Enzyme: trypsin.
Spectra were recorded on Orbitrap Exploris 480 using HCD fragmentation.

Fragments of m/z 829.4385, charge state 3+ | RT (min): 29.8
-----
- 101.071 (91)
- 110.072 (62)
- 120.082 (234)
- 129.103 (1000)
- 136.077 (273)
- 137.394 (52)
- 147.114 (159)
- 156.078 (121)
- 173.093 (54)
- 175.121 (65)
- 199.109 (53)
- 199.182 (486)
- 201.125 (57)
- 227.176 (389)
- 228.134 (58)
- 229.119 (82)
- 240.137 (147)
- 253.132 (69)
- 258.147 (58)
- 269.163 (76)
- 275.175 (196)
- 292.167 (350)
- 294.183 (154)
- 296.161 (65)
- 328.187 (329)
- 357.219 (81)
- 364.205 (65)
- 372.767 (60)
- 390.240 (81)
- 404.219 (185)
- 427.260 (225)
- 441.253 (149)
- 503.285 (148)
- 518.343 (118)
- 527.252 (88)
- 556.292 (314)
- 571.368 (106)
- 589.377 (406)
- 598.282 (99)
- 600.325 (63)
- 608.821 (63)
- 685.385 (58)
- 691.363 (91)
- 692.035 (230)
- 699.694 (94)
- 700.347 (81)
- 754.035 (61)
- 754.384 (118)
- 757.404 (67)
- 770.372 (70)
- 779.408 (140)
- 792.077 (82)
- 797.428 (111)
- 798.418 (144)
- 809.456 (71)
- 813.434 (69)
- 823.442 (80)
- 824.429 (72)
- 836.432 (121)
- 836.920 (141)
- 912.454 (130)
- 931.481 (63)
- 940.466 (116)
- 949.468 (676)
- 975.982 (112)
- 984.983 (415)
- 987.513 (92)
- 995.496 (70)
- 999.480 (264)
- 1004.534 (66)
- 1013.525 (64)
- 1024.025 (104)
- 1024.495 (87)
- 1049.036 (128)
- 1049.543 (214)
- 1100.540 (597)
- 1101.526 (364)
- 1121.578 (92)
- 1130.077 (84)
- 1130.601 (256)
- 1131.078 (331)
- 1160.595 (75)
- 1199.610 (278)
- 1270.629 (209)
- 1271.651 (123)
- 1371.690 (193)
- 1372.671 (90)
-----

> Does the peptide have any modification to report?
No modification to report.

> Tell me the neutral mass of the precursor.
Result 2485.294 Da; calc: (m/z − 1.00728) × 3.

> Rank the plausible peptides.
LLYKAPEDGKTAVTSDQIDFFK (confident)

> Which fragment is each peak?
101.071 [Imm-Q], 120.082 [Imm-F], 129.103 [y1-H2O], 136.077 [Imm-Y], 147.114 [y1], 173.093 [int(TA)], 199.182 [a2], 201.125 [int(VT)], 227.176 [b2], 229.119 [int(ID)], 292.167 [int(YK)], 294.183 [y2], 390.240 [b3], 441.253 [y3], 518.343 [b4], 527.252 [int(PEDGK)], 571.368 [b5-H2O], 589.377 [b5], 600.325 [b11-NH3++], 608.821 [b11++], 685.385 [b13-NH3++], 699.694 [y19+++], 779.408 [y6-H2O], 797.428 [y6], 823.442 [precursor-H2O+++], 836.432 [b16-H2O++], 836.920 [b16-NH3++], 912.454 [y7], 940.466 [y17-H2O++], 949.468 [y17++], 975.982 [y18-H2O++], 984.983 [y18++], 987.513 [b9], 999.480 [y8], 1049.036 [y19++], 1049.543 [y19++ M+1], 1100.540 [y9], 1121.578 [y20-H2O++], 1199.610 [y10], 1270.629 [y11], 1371.690 [y12]